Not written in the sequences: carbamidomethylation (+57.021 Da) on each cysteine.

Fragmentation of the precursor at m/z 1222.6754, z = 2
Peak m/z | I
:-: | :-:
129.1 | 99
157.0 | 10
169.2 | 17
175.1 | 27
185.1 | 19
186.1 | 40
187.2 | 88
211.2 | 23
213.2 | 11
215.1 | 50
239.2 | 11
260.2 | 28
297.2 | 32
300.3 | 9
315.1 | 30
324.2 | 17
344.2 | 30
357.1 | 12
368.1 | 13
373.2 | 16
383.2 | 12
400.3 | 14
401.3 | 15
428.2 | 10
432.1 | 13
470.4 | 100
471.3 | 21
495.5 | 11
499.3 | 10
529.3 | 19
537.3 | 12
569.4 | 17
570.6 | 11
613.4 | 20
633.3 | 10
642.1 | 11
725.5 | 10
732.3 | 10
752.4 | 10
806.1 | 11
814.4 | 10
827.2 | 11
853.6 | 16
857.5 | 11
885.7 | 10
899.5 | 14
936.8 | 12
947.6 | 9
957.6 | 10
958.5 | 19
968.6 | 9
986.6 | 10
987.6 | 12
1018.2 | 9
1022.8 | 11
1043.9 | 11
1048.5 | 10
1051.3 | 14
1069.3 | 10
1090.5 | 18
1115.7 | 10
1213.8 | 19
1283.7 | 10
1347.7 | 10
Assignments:
ion	m/z
y2 +LK	260.2
y4 +PL	470.4
y5 +V	569.4
y7 +GV	725.5
y8 +K	853.6
y9 +D	968.6
y11 +WE	1283.7
y17++	958.5
y18++ +K	1022.8
y19++ +G	1051.3
y20++ +E	1115.7
b2 +TI	215.1
b3 +E	344.2
b4 +G	401.3
b5 +K	529.3
b10	1048.5
b12 +LW	1347.7
y1-H2O	129.1
b4-H2O	383.2
a2	187.2
a9	857.5
y3 or a4	373.2
p-H2O++	1213.8
y4 M+1	471.3
Candidate: TIEGKPSATYLWEDKGVVPLLK
Confidence: 99%
Mods: none
Theoretical neutral mass: 2443.3363 Da
Matched intensity: 53%
Bond coverage: 13 of 21
Protein match: Fructose-bisphosphate aldolase class 1 (MSMEG_3507, A0QY23)
Residues the ladder does not order: T1-I2, P6-Y10, G16-V17, P19-L20, L21-K22

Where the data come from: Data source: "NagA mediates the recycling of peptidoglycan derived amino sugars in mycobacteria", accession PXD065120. This sample is of Mycolicibacterium smegmatis origin. Cleavage enzyme: trypsin. Acquired on Orbitrap Fusion. Fragment tolerance: 0.5 m/z.